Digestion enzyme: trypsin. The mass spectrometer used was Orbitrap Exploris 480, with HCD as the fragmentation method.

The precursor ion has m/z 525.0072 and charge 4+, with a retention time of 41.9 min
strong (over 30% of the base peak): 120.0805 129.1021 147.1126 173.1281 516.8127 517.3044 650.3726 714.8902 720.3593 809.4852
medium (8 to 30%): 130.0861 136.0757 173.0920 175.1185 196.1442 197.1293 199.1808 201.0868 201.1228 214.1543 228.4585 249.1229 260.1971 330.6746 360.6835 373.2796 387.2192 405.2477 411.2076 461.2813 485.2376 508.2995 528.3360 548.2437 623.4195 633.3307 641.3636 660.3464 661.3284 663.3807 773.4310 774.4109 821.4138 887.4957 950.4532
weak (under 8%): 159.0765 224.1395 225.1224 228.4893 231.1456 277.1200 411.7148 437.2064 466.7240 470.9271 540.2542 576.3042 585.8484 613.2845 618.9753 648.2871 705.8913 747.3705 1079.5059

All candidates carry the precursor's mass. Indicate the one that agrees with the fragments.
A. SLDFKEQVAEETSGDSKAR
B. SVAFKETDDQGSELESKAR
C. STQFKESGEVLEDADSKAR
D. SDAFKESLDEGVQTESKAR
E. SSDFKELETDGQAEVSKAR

Candidate A.

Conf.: 99%
Peak assignments: 173.13 a2+; 120.08 Imm-F; 720.36 b6+; 633.33 y6+; 821.41 y8+; 175.12 y1+; 201.12 b2+; 461.28 y4+; 950.45 y9+; 411.21 y8++; 360.68 b6++; 540.25 y10++; 576.30 y5+; 466.72 y9-H2O++; 231.15 y4++; 1079.51 y10+